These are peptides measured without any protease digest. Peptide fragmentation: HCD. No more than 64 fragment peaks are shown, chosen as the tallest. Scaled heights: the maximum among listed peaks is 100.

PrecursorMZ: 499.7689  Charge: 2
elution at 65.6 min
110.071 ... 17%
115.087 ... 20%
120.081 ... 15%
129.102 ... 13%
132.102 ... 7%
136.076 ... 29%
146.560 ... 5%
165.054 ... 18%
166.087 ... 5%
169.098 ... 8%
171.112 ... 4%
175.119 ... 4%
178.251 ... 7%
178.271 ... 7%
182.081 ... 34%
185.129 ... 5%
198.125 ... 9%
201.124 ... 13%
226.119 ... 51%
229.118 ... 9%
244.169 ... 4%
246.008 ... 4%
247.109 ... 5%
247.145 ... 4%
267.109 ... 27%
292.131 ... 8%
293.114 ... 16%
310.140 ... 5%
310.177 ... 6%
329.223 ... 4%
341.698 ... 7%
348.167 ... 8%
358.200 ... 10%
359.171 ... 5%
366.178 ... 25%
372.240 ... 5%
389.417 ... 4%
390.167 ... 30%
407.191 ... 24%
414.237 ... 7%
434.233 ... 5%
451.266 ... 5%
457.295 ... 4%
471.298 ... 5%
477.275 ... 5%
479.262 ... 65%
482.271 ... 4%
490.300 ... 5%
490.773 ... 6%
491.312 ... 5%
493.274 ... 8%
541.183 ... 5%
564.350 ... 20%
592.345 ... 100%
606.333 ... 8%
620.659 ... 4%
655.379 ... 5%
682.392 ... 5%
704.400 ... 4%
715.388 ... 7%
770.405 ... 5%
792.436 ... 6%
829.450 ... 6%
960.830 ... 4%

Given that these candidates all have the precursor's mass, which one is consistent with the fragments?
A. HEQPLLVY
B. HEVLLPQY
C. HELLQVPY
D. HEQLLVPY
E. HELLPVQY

Select B (HEVLLPQY).

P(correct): 99%
Peak labels: b5 at 592.345 | b4 at 479.262 | internal-PQ at 226.119 | y1 at 182.081 | y3-NH3 at 390.167 | imm(Y) at 136.076 | b2 at 267.109 | b3 at 366.178 | y3 at 407.191 | a5 at 564.350 | imm(H) at 110.071 | y2-NH3 at 293.114 | internal-EV-CO at 201.124 | internal-PQ-CO at 198.125 | internal-EV at 229.118 | y2-H2O at 292.131 | b3-H2O at 348.167 | a4 at 451.266 | y2 at 310.140